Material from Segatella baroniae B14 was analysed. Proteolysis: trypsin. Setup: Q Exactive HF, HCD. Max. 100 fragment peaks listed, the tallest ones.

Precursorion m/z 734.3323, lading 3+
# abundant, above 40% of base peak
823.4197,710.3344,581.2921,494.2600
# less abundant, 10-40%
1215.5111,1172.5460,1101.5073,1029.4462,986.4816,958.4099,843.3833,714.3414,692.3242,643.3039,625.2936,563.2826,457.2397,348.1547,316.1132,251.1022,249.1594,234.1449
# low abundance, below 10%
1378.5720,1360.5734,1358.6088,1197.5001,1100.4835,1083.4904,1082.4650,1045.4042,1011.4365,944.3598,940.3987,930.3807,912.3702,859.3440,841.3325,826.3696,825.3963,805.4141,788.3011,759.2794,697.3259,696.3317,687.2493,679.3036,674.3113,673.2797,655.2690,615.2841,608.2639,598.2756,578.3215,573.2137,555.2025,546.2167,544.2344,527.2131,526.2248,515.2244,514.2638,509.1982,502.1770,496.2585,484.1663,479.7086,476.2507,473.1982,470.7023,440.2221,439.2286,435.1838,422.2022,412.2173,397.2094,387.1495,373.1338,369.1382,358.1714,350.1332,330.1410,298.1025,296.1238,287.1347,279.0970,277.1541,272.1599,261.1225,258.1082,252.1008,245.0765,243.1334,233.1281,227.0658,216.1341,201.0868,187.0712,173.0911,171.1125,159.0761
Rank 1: VATGQGEAEDAADYIESPYSK
Est. probability: 0.99
Mods: none
Molecular formula: C94H141N23O38
Mass error: -2.6 ppm
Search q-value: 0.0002
Protein: Putative lipoprotein (PBR_0668, D8DZR1)
Position in protein: 309-329
Species: Segatella baroniae
Observed mass: 2199.975 Da
Fragment assignments: 159.0761 is internal TG; 171.1125 is b2; 173.0911 is internal AT; 187.0712 is internal GE; 201.0868 is internal EA; 216.1341 is y2-H2O; 227.0658 is internal ED-H2O; 233.1281 is internal PY-CO; 234.1449 is y2; 243.1334 is internal IE; 245.0765 is internal ED; 249.1594 is internal YI-CO; 251.1022 is internal YS; 258.1082 is internal GEA; 261.1225 is internal PY; 272.1599 is b3; 277.1541 is internal YI; 279.0970 is internal DY; 287.1347 is internal TGQ; 298.1025 is internal AED-H2O; 316.1132 is internal AED; 348.1547 is internal SPY; 350.1332 is internal ADY; 358.1714 is internal ATGQ; 373.1338 is internal DAAD; 387.1495 is internal GEAE; 397.2094 is y3; 412.2173 is y7(2+); 435.1838 is internal SPYS; 439.2286 is b5-H2O; 457.2397 is b5; 476.2507 is y4-H2O; 494.2600 is y4; 514.2638 is b6; 563.2826 is y5-H2O; 581.2921 is y5; 625.2936 is b7-H2O; 643.3039 is b7; 692.3242 is y6-H2O; 696.3317 is b8-H2O; 710.3344 is y6; 714.3414 is b8; 805.4141 is y7-H2O; 823.4197 is y7; 843.3833 is b9; 940.3987 is b10-H2O; 958.4099 is b10; 986.4816 is y8; 1011.4365 is b11-H2O; 1029.4462 is b11; 1082.4650 is b12-H2O; 1083.4904 is y9-H2O; 1100.4835 is b12; 1101.5073 is y9; 1172.5460 is y10; 1197.5001 is b13-H2O; 1215.5111 is b13; 1358.6088 is y12; 1360.5734 is b14-H2O; 1378.5720 is b14